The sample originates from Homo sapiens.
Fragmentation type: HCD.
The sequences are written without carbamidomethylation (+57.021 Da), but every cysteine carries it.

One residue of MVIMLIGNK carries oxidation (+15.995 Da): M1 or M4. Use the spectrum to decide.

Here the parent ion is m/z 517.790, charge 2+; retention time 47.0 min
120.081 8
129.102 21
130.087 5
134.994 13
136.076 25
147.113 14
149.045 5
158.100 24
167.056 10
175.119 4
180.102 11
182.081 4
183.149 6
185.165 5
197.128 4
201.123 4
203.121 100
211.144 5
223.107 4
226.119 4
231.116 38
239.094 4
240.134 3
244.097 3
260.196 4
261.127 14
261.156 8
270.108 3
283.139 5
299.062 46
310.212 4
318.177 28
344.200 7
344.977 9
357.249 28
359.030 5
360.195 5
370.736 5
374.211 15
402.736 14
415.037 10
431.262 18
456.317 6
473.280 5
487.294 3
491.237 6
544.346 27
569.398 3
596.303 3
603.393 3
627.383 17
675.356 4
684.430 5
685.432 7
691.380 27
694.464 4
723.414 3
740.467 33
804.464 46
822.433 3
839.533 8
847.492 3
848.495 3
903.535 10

Assigned site M4: MVIM[Oxidation]LIGNK. b2 at 231.116, y6 at 691.380 and y7 at 804.464 can be matched with the modification on M4, but not with it on M1.

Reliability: confident
Peaks accounted for: y1-H2O 129.102, y1-NH3 130.087, y1 147.113, a2 203.121, b2 231.116, int IM[Oxidation] 261.127, y2 261.156, y3 318.177, b3 344.200, int VIM[Oxidation] 360.195, y7-CH4SO++ 370.736, int IM[Oxidation]L 374.211, y7++ 402.736, y4 431.262, int VIM[Oxidation]L 473.280, int IM[Oxidation]LI 487.294, b4 491.237, y5 544.346, y6-CH4SO 627.383, y6 691.380, y7-CH4SO 740.467, y7 804.464, y8-CH4SO 839.533, y8 903.535